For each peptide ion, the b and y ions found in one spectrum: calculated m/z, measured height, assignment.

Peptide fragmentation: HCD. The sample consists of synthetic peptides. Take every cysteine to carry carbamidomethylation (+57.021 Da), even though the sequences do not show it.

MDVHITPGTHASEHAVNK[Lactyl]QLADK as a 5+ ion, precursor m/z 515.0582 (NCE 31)
147.1128: 19 "y1"
223.6341: 1 "y4^2"
242.1047: 1 "b4^2"
247.0747: 4 "b2"
262.1397: 10 "y2"
333.1768: 15 "y3"
387.5221: 1 "b11^3"
387.7214: 2 "y6^2"
426.2076: 1 "b8^2"
446.2609: 9 "y4"
483.2020: 7 "b4"
494.9231: 1 "y13^3"
528.9123: 1 "b15^3"
545.2609: 1 "b10^2"
580.7795: 1 "b11^2"
593.2991: 2 "y16^3"
596.2861: 5 "b5"
599.9494: 3 "b17^3"
624.2955: 1 "b12^2"
625.6500: 12 "y17^3"
659.3326: 5 "y18^3"
706.3624: 100 "y12^2"
741.8810: 1 "y13^2"
742.7136: 7 "y20^3"
757.3463: 1 "b14^2"
774.4356: 5 "y6"
851.4080: 1 "b8"
888.4785: 4 "y7"
987.5469: 3 "y8"
988.4952: 1 "y18^2"
1058.5841: 2 "y9"

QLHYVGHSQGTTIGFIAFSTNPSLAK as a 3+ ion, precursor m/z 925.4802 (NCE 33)
147.1128: 33 "y1"
218.1499: 35 "y2"
242.1499: 98 "b2"
379.2088: 8 "b3"
554.2701: 11 "b10^2"
629.3617: 13 "y6"
648.3533: 10 "y12^2"
964.5098: 4 "y9"
1107.5330: 22 "b10"
1208.5807: 8 "b11"
1295.6995: 100 "y12"

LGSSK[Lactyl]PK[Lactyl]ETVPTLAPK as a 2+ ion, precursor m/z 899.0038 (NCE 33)
147.1128: 15 "y1"
171.1128: 15 "b2"
244.1656: 41 "y2"
258.1448: 16 "b3"
315.2027: 11 "y3"
345.1768: 4 "b4"
428.2867: 3 "y4"
545.2930: 8 "b5"
626.3872: 56 "y6"
626.8610: 39 "y11^2"
725.4556: 8 "y7"
726.9191: 7 "y12^2"
826.5033: 10 "y8"
955.5459: 16 "y9"
1155.6620: 7 "y10"
1252.7147: 100 "y11"
1452.8308: 3 "y12"

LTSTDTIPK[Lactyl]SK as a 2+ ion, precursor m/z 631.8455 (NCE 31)
147.1128: 5 "y1"
215.1390: 28 "b2"
234.1448: 7 "y2"
302.1711: 1 "b3"
403.2187: 3 "b4"
434.2609: 2 "y3"
518.2457: 6 "b5"
531.3137: 100 "y4"
558.7928: 2 "b10^2"
619.2933: 1 "b6"
644.3978: 13 "y5"
732.3774: 1 "b7"
745.4454: 17 "y6"
860.4724: 17 "y7"
961.5201: 9 "y8"
1048.5521: 28 "y9"
1116.5782: 1 "b10"
1149.5997: 4 "y10"

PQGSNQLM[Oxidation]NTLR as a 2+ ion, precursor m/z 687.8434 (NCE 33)
175.1190: 46 "y1"
226.1186: 94 "b2"
283.1401: 23 "b3"
288.2030: 14 "y2"
370.1721: 12 "b4"
389.2507: 10 "y3"
484.2150: 12 "b5"
503.2936: 26 "y4"
612.2736: 4 "b6"
639.3170: 5 "y11^2"
650.3290: 28 "y5"
725.3577: 6 "b7"
763.4131: 27 "y6"
891.4717: 18 "y7"
1005.5146: 12 "y8"
1092.5466: 15 "y9"
1149.5681: 100 "y10"
1277.6267: 19 "y11"

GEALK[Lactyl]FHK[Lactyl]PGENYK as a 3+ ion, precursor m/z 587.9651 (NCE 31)
147.1128: 41 "y1"
187.0713: 100 "b2"
258.1085: 31 "b3"
310.1761: 15 "y2"
354.1716: 13 "y6^2"
371.1925: 10 "b4"
424.2191: 11 "y3"
454.2296: 16 "y7^2"
522.7591: 23 "y8^2"
553.2617: 47 "y4"
596.2933: 28 "y9^2"
605.3168: 4 "b10^2"
610.2831: 11 "y5"
669.8381: 2 "b11^2"
696.3513: 49 "y10^2"
707.3359: 77 "y6"
718.3770: 2 "b6"
752.8934: 25 "y11^2"
788.4119: 74 "y12^2"
855.4359: 2 "b7"
907.4520: 17 "y7"
1044.5109: 10 "y8"
1055.5520: 2 "b8"
1152.6047: 1 "b9"
1191.5793: 8 "y9"

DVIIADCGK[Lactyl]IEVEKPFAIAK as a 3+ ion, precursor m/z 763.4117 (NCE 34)
147.1128: 36 "y1"
215.1026: 100 "b2"
218.1499: 27 "y2"
328.1867: 65 "b3"
331.2340: 9 "y3"
441.2708: 8 "b4"
622.8661: 4 "y11^2"
646.3923: 48 "y6"
722.9241: 5 "y12^2"
751.4349: 10 "y13^2"
774.4872: 19 "y7"
903.5298: 23 "y8"
1002.5983: 23 "y9"
1131.6409: 56 "y10"
1244.7249: 44 "y11"
1444.8409: 5 "y12"
1501.8624: 8 "y13"